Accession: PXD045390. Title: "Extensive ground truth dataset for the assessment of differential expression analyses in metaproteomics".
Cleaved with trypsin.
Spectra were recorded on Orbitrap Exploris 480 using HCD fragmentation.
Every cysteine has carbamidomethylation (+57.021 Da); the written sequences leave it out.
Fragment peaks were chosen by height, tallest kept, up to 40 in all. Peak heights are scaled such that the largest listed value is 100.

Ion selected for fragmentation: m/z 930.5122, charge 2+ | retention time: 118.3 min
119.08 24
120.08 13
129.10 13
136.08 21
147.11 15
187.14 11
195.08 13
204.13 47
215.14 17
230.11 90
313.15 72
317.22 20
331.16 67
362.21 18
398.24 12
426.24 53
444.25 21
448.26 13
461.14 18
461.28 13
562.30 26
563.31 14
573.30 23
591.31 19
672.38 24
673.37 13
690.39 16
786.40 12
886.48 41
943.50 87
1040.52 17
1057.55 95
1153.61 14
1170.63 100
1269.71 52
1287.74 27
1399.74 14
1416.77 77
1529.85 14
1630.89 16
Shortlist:
1. TQTIFVLNGPNLNMLGK (good, 90%)
PTMs: none
Elemental formula: C83H138N22O24S
Calculated monoisotopic mass: 1858.9975 Da
Mass error: +6.6 ppm
Precursor neutral mass: 1859.010 Da
Order not shown by the fragments: T1-Q2, P10-L12
Peak identities: y1 = 147.11; y2 = 204.13; y3 = 317.22; y4 = 448.26; y5 = 562.30; y8 = 886.48; y9 = 943.50; y10 = 1057.55; y11 = 1170.63; y12 = 1269.71; y13 = 1416.77; y14 = 1529.85; y15 = 1630.89; b2 = 230.11; b3 = 331.16; b4 = 444.25; b5 = 591.31; b6 = 690.39; y1-H2O = 129.10; y10-NH3 = 1040.52; y11-NH3 = 1153.61; y13-NH3 = 1399.74; b3-H2O = 313.15; b4-H2O = 426.24; b5-H2O = 573.30; b6-H2O = 672.38; internal TI-CO = 187.14; internal TI = 215.14; internal TIF = 362.21; internal TIFV = 461.28; F immonium = 120.08